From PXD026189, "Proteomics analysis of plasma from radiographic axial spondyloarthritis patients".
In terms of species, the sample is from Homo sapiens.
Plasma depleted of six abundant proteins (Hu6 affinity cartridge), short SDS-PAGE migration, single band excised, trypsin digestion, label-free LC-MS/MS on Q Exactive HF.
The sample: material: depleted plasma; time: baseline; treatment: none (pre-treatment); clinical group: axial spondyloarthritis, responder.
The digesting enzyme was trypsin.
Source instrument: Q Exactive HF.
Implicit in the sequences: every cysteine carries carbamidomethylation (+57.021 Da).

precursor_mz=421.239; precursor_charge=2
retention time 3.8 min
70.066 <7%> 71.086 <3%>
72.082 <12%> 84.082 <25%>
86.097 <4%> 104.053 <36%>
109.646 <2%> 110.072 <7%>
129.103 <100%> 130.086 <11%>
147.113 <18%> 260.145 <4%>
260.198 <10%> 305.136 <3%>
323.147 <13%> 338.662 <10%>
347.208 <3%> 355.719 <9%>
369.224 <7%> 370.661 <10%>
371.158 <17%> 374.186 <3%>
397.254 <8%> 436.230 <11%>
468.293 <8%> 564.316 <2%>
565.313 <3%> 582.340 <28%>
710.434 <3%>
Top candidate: MKNAHLK
Estimated confidence: very strong
Formula: C36H64N12O9S
Calculated monoisotopic mass: 840.4640 Da
Intensity explained: 80%
Order not shown by the fragments: none
Ion assignments: imm. K-17 84.082, imm. L/I 86.097, imm. M 104.053, imm. H 110.072, y1-18 129.103, y1-17 130.086, y1 147.113, b2 260.145, y2 260.198, int(NAH) 323.147, y6-17^2 347.208, y6^2 355.719, b3 374.186, y3 397.254, int(NAHL) 436.230, y4 468.293, y5-17 565.313, y5 582.340, y6 710.434